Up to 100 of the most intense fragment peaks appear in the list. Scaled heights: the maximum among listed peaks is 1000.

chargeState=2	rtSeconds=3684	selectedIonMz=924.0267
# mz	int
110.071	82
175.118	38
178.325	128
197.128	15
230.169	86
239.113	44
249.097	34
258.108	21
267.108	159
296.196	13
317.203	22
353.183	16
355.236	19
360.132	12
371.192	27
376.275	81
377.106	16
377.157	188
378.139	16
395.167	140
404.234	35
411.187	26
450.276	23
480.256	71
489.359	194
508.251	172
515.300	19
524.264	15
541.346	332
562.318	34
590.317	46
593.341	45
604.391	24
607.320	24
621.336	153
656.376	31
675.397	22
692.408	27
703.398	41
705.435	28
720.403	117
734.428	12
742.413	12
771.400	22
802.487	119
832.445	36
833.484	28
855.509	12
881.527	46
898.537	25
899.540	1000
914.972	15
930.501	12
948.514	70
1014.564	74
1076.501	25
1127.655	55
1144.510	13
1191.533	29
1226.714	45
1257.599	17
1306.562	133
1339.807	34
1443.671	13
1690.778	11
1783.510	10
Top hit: HEQILVLDPPTDLK(tmt) [0.99]
Calculated mass: 1846.0403 Da; Intensity explained: 72%; Bonds covered: 12 of 13; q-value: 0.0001; Protein: Vesicle-associated membrane protein-associated protein A (VAPA, Q9P0L0); Location: 11-24
Matched peaks: 110.071 (immonium H); 230.169 (tag ion); 239.113 (a2); 249.097 (b2-H2O); 258.108 (EQ internal); 267.108 (b2); 353.183 (EQI-H2O internal); 355.236 (QIL internal); 371.192 (EQI internal); 376.275 (y1); 377.157 (b3-H2O); 378.139 (b3-NH3); 395.167 (b3); 411.187 (DPPT internal); 480.256 (a4); 489.359 (y2); 508.251 (b4); 593.341 (a5); 604.391 (y3); 621.336 (b5); 692.408 (a6); 705.435 (y4); 720.403 (b6); 802.487 (y5); 833.484 (b7); 881.527 (y6-H2O); 899.540 (y6); 930.501 (b8-H2O); 948.514 (b8); 1014.564 (y7); 1127.655 (y8); 1226.714 (y9); 1339.807 (y10)

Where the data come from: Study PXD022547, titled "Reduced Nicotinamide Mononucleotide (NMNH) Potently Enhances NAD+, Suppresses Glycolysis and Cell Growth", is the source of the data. Species of origin: Homo sapiens. Experimental condition: material: cultured cells. The peptides come from proteins digested with trypsin. Fragmentation: HCD; instrument: Orbitrap Fusion Lumos.